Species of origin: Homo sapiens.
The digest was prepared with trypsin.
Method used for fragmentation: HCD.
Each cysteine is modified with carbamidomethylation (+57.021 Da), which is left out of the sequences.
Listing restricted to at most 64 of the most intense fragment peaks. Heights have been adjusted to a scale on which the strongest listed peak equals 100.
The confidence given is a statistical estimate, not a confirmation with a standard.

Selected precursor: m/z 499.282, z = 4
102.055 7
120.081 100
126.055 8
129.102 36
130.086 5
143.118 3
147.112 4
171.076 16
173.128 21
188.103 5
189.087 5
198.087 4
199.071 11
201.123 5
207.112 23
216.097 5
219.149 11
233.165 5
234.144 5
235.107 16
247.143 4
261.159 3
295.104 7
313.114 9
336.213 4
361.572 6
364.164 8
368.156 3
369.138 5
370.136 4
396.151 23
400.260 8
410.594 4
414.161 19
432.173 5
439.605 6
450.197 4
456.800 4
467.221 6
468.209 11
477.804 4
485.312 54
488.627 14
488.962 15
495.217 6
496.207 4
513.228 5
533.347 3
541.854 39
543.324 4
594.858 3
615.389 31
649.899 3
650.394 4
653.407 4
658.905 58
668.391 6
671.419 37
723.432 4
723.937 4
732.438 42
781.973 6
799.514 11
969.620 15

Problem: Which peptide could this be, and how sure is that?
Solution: ESNTVFSFLGLKPRLASK (0.99)

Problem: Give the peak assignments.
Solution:
- 102.055: a1
- 120.081: immonium F
- 129.102: y1-H2O
- 130.086: y1-NH3
- 147.112: y1
- 188.103: int(NT-CO)
- 189.087: a2
- 198.087: int(NT-H2O)
- 199.071: b2-H2O
- 201.123: y4-NH3(2+)
- 207.112: int(FS-CO)
- 216.097: int(NT)
- 219.149: int(VF-CO)
- 233.165: int(FL-CO)
- 234.144: y2
- 235.107: int(FS)
- 247.143: int(VF)
- 261.159: int(FL)
- 313.114: b3-H2O
- 336.213: y6(2+)
- 361.572: y10(3+)
- 400.260: y7(2+)
- 410.594: y11(3+)
- 414.161: b4-H2O
- 432.173: b4
- 439.605: y12(3+)
- 456.800: y8(2+)
- 485.312: y9(2+)
- 488.627: y13(3+)
- 488.962: y13(3+) isotope
- 513.228: b5-H2O
- 541.854: y10(2+)
- 615.389: y11(2+)
- 649.899: y12-H2O(2+)
- 650.394: y12-NH3(2+)
- 653.407: y6-H2O
- 658.905: y12(2+)
- 671.419: y6
- 723.432: y13-H2O(2+)
- 723.937: y13-H2O(2+) isotope
- 732.438: y13(2+)
- 781.973: y14(2+)
- 799.514: y7
- 969.620: y9

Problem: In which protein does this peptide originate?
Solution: SH3 domain-binding glutamic acid-rich-like protein 2 (SH3BGRL2, Q9UJC5), residues 87 to 104.

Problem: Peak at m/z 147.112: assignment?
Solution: The peak at m/z 147.112 is y1: the last residue (K), charge 1+.

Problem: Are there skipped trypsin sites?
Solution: After R14; 1 in total.